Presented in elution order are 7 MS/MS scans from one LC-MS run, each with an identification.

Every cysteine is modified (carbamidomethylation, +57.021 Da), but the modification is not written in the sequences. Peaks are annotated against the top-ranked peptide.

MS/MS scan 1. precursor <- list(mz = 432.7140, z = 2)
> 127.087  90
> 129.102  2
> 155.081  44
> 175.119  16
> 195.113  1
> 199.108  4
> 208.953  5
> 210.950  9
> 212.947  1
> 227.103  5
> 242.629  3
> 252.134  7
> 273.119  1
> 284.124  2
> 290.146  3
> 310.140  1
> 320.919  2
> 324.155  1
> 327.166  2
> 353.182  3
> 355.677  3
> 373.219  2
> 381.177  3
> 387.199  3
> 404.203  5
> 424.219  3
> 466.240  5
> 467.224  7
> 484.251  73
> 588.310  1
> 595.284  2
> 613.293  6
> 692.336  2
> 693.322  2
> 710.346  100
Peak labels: {"y6": 710.35, "a2": 127.09, "y4": 484.25, "b2": 155.08, "y1": 175.12, "y4-NH3": 467.22, "b3": 252.13, "y5": 613.29, "internal-PE": 227.10, "y4-H2O": 466.24, "y7++": 404.20, "internal-PE-CO": 199.11, "y2": 290.15, "a4": 353.18, "b4": 381.18, "y6++": 355.68, "y4++": 242.63, "y3": 387.20, "y6-NH3": 693.32, "y5-H2O": 595.28, "y6-H2O": 692.34, "internal-PPD": 310.14, "y2-NH3": 273.12, "internal-PPE": 324.16, "internal-PP": 195.11}
Proposed peptide: GPPEPPDR - 99%
Cleavages seen: 7 of 7 | Residues whose order the peaks leave open: none

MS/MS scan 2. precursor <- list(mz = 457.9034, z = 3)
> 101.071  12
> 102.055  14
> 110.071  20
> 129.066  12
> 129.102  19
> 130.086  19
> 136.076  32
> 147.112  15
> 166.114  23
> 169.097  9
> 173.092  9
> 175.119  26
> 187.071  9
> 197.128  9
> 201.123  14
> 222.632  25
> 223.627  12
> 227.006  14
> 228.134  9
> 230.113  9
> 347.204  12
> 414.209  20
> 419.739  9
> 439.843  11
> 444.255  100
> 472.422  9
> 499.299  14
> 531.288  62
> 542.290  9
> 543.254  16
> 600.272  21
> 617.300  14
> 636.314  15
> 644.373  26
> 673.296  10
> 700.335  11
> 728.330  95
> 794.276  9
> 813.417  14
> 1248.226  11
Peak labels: {"y4": 444.26, "b7": 728.33, "y5": 531.29, "y6": 644.37, "y1": 175.12, "y4++": 222.63, "b6": 600.27, "b4": 414.21, "b5": 543.25, "imm. E": 102.06, "internal-LS": 201.12, "y3": 347.20, "imm. Q": 101.07, "a7": 700.34, "internal-AD": 187.07, "internal-AT": 173.09, "internal-PA": 169.10}
Proposed peptide: ARADEGQLSPATR - 99%
Cleavages seen: 8 of 12 | Residues whose order the peaks leave open: A1-D4, A11-T12

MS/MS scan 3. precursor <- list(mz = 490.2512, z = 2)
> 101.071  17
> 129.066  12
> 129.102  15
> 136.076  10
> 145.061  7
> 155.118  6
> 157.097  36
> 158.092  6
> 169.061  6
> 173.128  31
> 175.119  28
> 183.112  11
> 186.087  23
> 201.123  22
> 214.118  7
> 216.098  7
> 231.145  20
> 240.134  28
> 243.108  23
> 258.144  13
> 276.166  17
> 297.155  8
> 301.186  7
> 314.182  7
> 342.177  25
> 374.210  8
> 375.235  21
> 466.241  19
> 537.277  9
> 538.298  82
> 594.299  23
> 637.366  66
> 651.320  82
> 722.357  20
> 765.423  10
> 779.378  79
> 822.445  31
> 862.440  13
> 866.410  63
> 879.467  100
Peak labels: {"y7": 651.32, "y9": 779.38, "y10": 866.41, "a2": 173.13, "b3-H2O": 240.13, "y1": 175.12, "internal-GAG": 186.09, "internal-GAGG": 243.11, "y6": 594.30, "b2": 201.12, "y8": 722.36, "y4": 466.24, "internal-GA-CO": 101.07, "b3": 258.14, "internal-GA": 129.07, "b2-H2O": 183.11, "y5": 537.28, "internal-SGA": 216.10, "internal-SG": 145.06, "y1-NH3": 158.09}
Proposed peptide: LSGAGGAGSFR - 99%
Cleavages seen: 8 of 10 | Residues whose order the peaks leave open: G8-F10

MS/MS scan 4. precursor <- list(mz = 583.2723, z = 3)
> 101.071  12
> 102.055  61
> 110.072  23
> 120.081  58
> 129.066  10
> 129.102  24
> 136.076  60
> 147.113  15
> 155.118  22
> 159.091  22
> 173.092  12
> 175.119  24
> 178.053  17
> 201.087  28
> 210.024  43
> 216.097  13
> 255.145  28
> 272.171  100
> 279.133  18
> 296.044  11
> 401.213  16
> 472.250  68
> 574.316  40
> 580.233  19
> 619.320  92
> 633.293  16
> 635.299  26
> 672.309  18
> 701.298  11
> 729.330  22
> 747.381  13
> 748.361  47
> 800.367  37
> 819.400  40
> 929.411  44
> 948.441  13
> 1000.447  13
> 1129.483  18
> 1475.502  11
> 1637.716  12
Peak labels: {"y2": 272.17, "y5": 619.32, "y4": 472.25, "imm. E": 102.06, "imm. Y": 136.08, "imm. F": 120.08, "y6": 748.36, "b9": 929.41, "y7": 819.40, "b8": 800.37, "y2-NH3": 255.15, "internal-AE": 201.09, "y1": 175.12, "imm. H": 110.07, "b7": 729.33, "b11": 1129.48, "b6": 672.31, "y3": 401.21, "b10": 1000.45, "y8": 948.44, "imm. Q": 101.07, "internal-AE-CO": 173.09, "internal-GA": 129.07}
Proposed peptide: VSHQGYGAEAEFAEPR - 99%
Cleavages seen: 10 of 15 | Residues whose order the peaks leave open: V1-Y6

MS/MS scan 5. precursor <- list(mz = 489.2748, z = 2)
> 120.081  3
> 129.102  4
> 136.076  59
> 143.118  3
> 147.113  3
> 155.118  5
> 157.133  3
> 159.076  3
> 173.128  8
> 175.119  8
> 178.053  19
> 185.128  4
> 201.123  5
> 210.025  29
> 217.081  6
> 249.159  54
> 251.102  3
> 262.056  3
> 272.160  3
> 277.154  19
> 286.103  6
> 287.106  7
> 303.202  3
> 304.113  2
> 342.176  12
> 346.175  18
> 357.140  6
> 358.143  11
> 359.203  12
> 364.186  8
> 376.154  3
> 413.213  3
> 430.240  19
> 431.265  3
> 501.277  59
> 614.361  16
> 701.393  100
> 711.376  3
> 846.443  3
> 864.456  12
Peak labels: {"y7": 701.39, "imm. Y": 136.08, "y5": 501.28, "a2": 249.16, "y4": 430.24, "b2": 277.15, "b3-H2O": 346.18, "y6": 614.36, "y3-NH3": 342.18, "y3": 359.20, "y8": 864.46, "y1": 175.12, "internal-SI-CO": 173.13, "b3": 364.19, "internal-SI": 201.12, "internal-IA": 185.13, "internal-SIA": 272.16, "y4-NH3": 413.21, "internal-YS": 251.10, "internal-IA-CO": 157.13, "y8-H2O": 846.44}
Proposed peptide: LYSIAAPSR - 99%
Cleavages seen: 7 of 8 | Residues whose order the peaks leave open: P7-S8

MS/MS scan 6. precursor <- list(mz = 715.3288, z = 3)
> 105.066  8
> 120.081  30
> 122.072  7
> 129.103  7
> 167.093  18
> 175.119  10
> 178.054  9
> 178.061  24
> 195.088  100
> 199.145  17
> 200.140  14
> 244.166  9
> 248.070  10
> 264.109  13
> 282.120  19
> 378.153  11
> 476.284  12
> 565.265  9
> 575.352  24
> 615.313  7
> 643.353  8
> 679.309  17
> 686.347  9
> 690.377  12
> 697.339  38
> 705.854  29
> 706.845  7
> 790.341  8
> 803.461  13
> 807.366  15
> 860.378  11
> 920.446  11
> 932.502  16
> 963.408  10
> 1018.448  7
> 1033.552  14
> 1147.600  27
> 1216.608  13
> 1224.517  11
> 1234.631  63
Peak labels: {"imm. F": 120.08, "y6": 679.31, "y7": 807.37, "y8": 920.45, "b10": 1224.52, "b2": 248.07, "b8": 963.41, "y2": 244.17, "y5": 565.27, "y1-H2O": 129.10, "y6-CH4SO": 615.31}
Proposed peptide: SCLKEEESFNIQNSM(+15.99)SPK - 90%
Cleavages seen: 7 of 17 | Residues whose order the peaks leave open: S1-C2, L3-S8, F9-N10, S14-S16, P17-K18

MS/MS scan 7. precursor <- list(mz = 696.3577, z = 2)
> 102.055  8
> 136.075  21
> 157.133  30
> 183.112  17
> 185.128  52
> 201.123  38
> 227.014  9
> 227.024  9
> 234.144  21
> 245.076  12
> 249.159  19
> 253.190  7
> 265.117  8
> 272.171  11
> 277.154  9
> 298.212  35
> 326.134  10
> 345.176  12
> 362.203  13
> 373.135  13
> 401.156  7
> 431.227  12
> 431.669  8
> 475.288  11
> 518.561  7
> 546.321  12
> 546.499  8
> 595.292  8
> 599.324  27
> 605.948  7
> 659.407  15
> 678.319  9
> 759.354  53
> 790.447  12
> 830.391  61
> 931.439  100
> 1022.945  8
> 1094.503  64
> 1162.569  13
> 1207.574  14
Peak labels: {"y9": 931.44, "y10": 1094.50, "y8": 830.39, "y7": 759.35, "b2": 185.13, "b3": 298.21, "a2": 157.13, "y6": 599.32, "imm. Y": 136.08, "internal-LY-CO": 249.16, "y2": 272.17, "internal-LY": 277.15, "y11-H2O++": 595.29, "internal-YT": 265.12}
Proposed peptide: LALYTACGGVNPR - 99%
Cleavages seen: 7 of 12 | Residues whose order the peaks leave open: L1-A2, G8-N11, P12-R13
Another precursor seems to contribute: EVDEQMLAIQSK/2 at m/z 695.85, with y2 234.14, y3 362.20, y4 475.29, y5 546.32, y6 659.41, y7 790.45, y10 1162.57

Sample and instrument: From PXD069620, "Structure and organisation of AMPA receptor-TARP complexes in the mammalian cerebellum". Sample source (organism): Sus scrofa domesticus. Synaptosomes were solubilised in digitonin or LMNG, with optional anti-GluA2 pre-depletion, then GluA4 complexes were purified by nanobody. Eluates were reduced, alkylated and trypsin-digested, then desalted on stage tips. Nano-LC C18 Q Exactive Plus DDA top15; MaxQuant LFQ/iBAQ. Conditions of this sample: material: cerebellar synaptosome AMPA receptor complexes; treatment: GluA4 nanobody (Nb74) pull-down. Digestion was done with trypsin. The measurements used Q Exactive Plus as the mass spectrometer and HCD for fragmentation.